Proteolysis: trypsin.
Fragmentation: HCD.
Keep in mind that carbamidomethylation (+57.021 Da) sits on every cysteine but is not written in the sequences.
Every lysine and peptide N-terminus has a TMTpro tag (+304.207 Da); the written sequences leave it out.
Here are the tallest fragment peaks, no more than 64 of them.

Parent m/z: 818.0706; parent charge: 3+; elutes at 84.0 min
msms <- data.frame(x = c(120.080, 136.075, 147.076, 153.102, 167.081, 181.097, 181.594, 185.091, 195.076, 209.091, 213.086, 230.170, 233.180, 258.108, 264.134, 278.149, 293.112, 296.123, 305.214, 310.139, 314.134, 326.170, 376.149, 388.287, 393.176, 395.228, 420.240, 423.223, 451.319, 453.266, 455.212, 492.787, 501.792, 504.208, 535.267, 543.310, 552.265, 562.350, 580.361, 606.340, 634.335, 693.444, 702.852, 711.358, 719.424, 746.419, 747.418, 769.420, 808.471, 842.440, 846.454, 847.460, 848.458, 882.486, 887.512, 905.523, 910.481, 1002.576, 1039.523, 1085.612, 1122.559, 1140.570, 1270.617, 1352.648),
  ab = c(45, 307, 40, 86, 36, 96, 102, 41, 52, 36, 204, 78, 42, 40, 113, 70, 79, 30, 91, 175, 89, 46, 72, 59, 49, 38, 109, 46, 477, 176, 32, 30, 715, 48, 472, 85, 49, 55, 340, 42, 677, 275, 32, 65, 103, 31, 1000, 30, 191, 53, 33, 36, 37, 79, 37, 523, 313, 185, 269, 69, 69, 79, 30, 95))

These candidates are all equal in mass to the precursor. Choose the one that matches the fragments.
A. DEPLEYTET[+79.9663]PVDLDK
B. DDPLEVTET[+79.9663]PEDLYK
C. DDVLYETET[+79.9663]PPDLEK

Which one? C, DDVLYETET[+79.9663]PPDLEK. Matching b and y ions: 2 for A, 3 for B and 15 for C.

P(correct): 99%
Matched peaks:
immonium Y: 136.075
PD-CO internal: 185.091
PD internal: 213.086
YE internal: 293.112
cleaved tag: 305.214
PPD internal: 310.139
PDL internal: 326.170
b1: 420.240
PPDL internal: 423.223
y1: 451.319
y5^2: 453.266
PDLE internal: 455.212
y6-H2O^2: 492.787
y6^2: 501.792
b2: 535.267
y7-H3PO4^2: 543.310
PPDLE internal: 552.265
y2-H2O: 562.350
y2: 580.361
a3: 606.340
b3: 634.335
y3: 693.444
a4: 719.424
b4: 747.418
y4: 808.471
a5: 882.486
y5-H2O: 887.512
y5: 905.523
b5: 910.481
y6: 1002.576
b6: 1039.523
y7-H3PO4: 1085.612
b7-H2O: 1122.559
b7: 1140.570
b9-H3PO4: 1352.648